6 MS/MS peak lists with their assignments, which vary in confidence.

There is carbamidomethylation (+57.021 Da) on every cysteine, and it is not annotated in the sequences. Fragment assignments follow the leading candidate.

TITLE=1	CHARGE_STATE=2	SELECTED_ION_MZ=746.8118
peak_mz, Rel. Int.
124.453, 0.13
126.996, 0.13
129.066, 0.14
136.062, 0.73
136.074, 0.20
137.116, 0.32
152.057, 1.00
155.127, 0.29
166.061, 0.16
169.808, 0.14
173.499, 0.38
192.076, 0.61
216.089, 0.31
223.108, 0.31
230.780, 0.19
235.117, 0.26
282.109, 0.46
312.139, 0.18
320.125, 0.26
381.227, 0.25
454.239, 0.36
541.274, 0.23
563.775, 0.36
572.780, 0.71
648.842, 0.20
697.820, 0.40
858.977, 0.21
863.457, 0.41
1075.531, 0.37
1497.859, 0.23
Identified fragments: no assignments
Possible identities: no peptide assigned
Precursor neutral mass: 1491.609 Da

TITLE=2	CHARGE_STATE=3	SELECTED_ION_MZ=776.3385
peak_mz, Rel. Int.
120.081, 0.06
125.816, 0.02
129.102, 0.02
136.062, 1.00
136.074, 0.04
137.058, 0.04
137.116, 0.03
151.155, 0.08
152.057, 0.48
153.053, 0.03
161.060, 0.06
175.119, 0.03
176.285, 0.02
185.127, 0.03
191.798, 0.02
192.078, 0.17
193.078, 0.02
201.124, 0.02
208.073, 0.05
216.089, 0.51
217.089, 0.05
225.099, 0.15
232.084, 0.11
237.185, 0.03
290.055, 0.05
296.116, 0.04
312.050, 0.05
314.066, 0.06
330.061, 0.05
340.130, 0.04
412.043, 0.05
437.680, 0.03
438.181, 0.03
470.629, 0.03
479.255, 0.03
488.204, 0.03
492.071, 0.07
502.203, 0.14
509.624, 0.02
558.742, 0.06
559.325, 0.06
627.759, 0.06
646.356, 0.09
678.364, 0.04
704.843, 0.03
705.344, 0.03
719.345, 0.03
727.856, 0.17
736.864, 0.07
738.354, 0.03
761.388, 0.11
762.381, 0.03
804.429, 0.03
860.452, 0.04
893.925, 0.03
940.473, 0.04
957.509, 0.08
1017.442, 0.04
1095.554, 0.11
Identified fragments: 175.119 y1 | 559.325 y5 | 646.356 y6 | 761.388 y7 | 860.452 y8 | 957.509 y9 | 479.255 y9²⁺ | 225.099 b2 | 340.130 b3 | 437.680 b7²⁺ | 502.203 b8²⁺ | 558.742 b9²⁺ | 940.473 y9-NH3 | 120.081 immonium F | 136.074 immonium Y | 438.181 b7²⁺ iso1 | 762.381 y7 iso1
Possible identities:
* SHDFYSHELSS[Phospho]PVDSPSSLR	75%
* SHDFYSHELS[Phospho]SPVDSPSSLR	25%
Same sequence; the site is what is uncertain.
Precursor neutral mass: 2325.994 Da

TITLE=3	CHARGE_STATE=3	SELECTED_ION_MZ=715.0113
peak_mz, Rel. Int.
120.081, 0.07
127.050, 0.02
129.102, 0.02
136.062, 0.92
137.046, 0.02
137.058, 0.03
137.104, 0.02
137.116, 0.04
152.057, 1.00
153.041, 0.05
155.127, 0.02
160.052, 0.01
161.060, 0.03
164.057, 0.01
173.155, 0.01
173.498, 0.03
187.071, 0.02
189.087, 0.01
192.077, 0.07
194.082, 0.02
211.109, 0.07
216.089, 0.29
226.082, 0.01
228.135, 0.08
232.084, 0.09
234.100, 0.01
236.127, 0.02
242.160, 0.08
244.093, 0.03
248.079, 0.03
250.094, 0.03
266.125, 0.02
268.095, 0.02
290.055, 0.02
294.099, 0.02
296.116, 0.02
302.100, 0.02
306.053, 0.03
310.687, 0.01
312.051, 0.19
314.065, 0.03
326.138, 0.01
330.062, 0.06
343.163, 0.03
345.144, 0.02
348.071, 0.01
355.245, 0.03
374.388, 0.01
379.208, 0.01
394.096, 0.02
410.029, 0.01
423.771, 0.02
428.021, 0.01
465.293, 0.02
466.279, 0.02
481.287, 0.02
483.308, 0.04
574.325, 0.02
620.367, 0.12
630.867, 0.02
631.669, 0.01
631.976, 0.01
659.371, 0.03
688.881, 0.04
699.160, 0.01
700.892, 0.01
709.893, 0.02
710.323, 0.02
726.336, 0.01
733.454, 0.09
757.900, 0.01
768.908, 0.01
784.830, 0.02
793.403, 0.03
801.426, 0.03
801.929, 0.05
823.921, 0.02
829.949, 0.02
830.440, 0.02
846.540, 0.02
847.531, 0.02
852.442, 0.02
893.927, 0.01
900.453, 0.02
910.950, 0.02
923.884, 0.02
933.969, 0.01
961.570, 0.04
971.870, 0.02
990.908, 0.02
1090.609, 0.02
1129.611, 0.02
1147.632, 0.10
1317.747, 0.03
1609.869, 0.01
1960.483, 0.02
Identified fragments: 155.127 y1 | 242.160 y2 | 355.245 y3 | 483.308 y4 | 620.367 y5 | 310.687 y5²⁺ | 733.454 y6 | 846.540 y7 | 423.771 y7²⁺ | 961.570 y8 | 481.287 y8²⁺ | 1090.609 y9 | 1147.632 y10 | 574.325 y10²⁺ | 630.867 y11²⁺ | 1317.747 y12 | 659.371 y12²⁺ | 709.893 y13²⁺ | 228.135 b2 | 343.163 b3 | 137.116 y1-H2O | 465.293 y4-H2O | 466.279 y4-NH3 | 1129.611 y10-H2O | 700.892 y13-H2O²⁺ | 757.900 y14-H2O²⁺ | 801.426 y15-H3PO4²⁺ | 211.109 b2-NH3 | 326.138 b3-NH3 | 302.100 internal GED | 345.144 internal QDT | 379.208 internal IHQ | 801.929 y15-H3PO4²⁺ iso1 | 847.531 y7 iso1
Possible identities:
* VQDTS[Phospho]NTGLGEDIIHQLSK[Label:13C(6)15N(2)]	55%
* VQDTSNT[Phospho]GLGEDIIHQLSK[Label:13C(6)15N(2)]	40%
Same sequence; the site is what is uncertain.
Precursor neutral mass: 2142.012 Da

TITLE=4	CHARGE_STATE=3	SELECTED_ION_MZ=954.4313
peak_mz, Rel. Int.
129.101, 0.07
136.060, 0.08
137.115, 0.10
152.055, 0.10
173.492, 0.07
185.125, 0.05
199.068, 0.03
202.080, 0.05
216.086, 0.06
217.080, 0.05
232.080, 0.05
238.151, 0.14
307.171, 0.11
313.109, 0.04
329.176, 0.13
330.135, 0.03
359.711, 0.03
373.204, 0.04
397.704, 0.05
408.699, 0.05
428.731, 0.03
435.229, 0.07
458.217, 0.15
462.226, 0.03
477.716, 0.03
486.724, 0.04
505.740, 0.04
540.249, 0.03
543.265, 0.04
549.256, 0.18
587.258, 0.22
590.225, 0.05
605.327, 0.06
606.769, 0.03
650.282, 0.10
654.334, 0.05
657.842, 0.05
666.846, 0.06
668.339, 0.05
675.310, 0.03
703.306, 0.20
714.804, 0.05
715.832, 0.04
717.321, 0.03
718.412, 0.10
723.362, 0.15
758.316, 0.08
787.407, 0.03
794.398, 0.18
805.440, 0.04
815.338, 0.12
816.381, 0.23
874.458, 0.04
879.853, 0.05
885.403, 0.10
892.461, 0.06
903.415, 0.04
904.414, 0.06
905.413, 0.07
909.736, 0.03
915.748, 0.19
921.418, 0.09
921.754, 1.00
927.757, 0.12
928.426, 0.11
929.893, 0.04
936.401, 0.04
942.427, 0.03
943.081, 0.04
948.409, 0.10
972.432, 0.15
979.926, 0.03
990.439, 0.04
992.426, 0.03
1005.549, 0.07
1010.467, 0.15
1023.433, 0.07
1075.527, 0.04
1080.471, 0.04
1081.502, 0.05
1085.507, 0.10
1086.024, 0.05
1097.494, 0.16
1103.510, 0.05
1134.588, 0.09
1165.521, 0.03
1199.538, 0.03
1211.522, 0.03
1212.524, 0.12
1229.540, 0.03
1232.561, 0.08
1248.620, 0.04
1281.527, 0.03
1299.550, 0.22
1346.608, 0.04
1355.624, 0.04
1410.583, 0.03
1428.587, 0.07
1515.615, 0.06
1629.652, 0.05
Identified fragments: 185.125 y1 | 329.176 y3 | 458.217 y4 | 587.258 y5 | 723.362 y6 | 794.398 y7 | 397.704 y7²⁺ | 462.226 y8²⁺ | 1010.467 y9 | 505.740 y9²⁺ | 1097.494 y10 | 549.256 y10²⁺ | 1212.524 y11 | 606.769 y11²⁺ | 1299.550 y12 | 650.282 y12²⁺ | 1428.587 y13 | 714.804 y13²⁺ | 1515.615 y14 | 758.316 y14²⁺ | 1629.652 y15 | 815.338 y15²⁺ | 879.853 y16²⁺ | 936.401 y17²⁺ | 979.926 y18²⁺ | 1023.433 y19²⁺ | 238.151 b2 | 590.225 b5 | 703.306 b6 | 816.381 b7 | 408.699 b7²⁺ | 903.415 b8 | 990.439 b9 | 1103.510 b10 | 1232.561 b11 | 1346.608 b12 | 717.321 b13²⁺ | 905.413 y8-H2O | 1080.471 y10-NH3 | 540.249 y10-H2O²⁺ | 1281.527 y12-H2O | 1410.583 y13-H2O | 307.171 b3-H3PO4 | 435.229 b4-H3PO4 | 605.327 b6-H3PO4 | 718.412 b7-H3PO4 | 359.711 b7-H3PO4²⁺ | 805.440 b8-H3PO4 | 885.403 b8-H2O | 892.461 b9-H3PO4 | 972.432 b9-H2O | 486.724 b9-H2O²⁺ | 1005.549 b10-H3PO4 | 1085.507 b10-H2O | 543.265 b10-H2O²⁺ | 1134.588 b11-H3PO4 | 1248.620 b12-H3PO4 | 668.339 b13-H3PO4²⁺ | 675.310 a6 | 1075.527 a10 | 921.754 precursor-H3PO4³⁺ | 948.409 precursor-H2O³⁺ | 199.068 internal SE-H2O | 202.080 internal NS | 217.080 internal SE
Possible identities:
* R[Label:13C(6)15N(4)]AS[Phospho]QGLLSSIENSESDSSEAK[Label:13C(6)15N(2)]EEGSR[Label:13C(6)15N(4)]	99%
Precursor neutral mass: 2860.272 Da

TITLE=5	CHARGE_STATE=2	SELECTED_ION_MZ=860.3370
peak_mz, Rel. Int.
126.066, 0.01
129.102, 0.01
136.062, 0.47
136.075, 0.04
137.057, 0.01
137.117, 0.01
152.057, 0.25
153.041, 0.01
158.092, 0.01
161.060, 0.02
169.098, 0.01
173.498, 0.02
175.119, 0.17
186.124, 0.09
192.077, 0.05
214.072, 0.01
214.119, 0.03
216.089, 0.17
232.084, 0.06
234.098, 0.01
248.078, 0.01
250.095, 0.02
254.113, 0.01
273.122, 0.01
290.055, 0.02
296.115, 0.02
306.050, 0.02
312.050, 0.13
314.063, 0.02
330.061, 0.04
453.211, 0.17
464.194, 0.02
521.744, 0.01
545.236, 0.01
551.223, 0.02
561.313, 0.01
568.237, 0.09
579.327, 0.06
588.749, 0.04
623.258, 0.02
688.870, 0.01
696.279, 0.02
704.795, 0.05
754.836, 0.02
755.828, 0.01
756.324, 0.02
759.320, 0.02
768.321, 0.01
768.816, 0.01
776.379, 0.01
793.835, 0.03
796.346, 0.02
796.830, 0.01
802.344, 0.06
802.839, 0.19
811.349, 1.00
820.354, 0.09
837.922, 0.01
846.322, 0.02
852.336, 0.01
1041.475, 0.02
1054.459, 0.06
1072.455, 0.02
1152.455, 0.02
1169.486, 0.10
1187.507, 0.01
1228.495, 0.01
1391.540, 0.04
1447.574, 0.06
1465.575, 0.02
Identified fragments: 175.119 y1 | 453.211 y3 | 568.237 y4 | 846.322 y6 | 545.236 y8²⁺ | 588.749 y9²⁺ | 214.119 b2 | 158.092 y1-NH3 | 273.122 y2-NH3 | 623.258 y10-H3PO4²⁺ | 704.795 y11-H3PO4²⁺ | 776.379 b7-H3PO4 | 1054.459 b9-H3PO4 | 1169.486 b10-H3PO4 | 1447.574 b12-H3PO4 | 186.124 a2 | 811.349 precursor-H3PO4²⁺ | 136.075 immonium Y
Possible identities:
* NVYS[Phospho]SSRYDDYDR	80%
* NVYSS[Phospho]SRYDDYDR	20%
Same sequence; the site is what is uncertain.
Precursor neutral mass: 1718.659 Da

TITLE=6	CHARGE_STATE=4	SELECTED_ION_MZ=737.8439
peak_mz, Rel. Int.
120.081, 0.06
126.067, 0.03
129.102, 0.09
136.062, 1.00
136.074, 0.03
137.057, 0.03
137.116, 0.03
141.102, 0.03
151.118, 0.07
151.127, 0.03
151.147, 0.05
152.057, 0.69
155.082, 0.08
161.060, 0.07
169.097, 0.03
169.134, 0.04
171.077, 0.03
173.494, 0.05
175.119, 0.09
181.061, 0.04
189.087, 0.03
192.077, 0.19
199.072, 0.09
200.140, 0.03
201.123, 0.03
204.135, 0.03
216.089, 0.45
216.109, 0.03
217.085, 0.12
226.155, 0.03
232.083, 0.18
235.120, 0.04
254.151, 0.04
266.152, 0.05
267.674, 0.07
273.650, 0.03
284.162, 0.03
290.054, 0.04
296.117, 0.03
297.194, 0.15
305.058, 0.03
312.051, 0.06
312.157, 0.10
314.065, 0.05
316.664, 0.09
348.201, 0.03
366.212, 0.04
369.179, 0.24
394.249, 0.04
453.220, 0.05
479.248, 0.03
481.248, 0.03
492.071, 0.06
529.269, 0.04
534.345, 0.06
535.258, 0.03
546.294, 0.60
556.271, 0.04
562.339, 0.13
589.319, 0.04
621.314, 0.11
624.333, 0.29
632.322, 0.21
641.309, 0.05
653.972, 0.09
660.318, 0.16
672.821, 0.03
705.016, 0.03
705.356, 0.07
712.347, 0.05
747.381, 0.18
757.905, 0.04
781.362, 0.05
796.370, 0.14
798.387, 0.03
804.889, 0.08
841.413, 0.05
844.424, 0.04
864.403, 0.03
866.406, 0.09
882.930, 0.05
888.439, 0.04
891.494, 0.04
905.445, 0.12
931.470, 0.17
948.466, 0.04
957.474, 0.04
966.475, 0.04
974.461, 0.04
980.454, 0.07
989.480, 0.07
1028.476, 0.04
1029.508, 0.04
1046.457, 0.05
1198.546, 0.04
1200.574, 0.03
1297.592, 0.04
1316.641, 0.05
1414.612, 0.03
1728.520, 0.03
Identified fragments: 175.119 y1 | 546.294 y4 | 273.650 y4²⁺ | 905.445 y7 | 796.370 y13²⁺ | 980.454 y17²⁺ | 653.972 y17³⁺ | 217.085 b2 | 989.480 b9 | 529.269 y4-NH3 | 974.461 y8-H3PO4 | 556.271 y9-H3PO4²⁺ | 747.381 y13-H3PO4²⁺ | 804.889 y14-H3PO4²⁺ | 931.470 y17-H3PO4²⁺ | 199.072 b2-H2O | 312.157 b3-H2O | 891.494 b9-H3PO4 | 535.258 b10-NH3²⁺ | 189.087 a2 | 254.151 internal VPG | 297.194 internal PAK | 369.179 internal PGVD | 660.318 internal PAKS[Phospho]PV | 120.081 immonium F
Possible identities:
* ESIPAKS[Phospho]PVPGVDPVVSHS[Phospho]PFDPHHR	95%
Precursor neutral mass: 2947.346 Da

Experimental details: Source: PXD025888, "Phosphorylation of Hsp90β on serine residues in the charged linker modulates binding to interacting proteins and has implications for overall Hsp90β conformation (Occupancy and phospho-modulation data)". organism=Homo sapiens. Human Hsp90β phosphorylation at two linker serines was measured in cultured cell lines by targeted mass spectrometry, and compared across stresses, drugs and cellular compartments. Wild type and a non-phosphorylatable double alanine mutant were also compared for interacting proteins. Spectrometer: Orbitrap Fusion.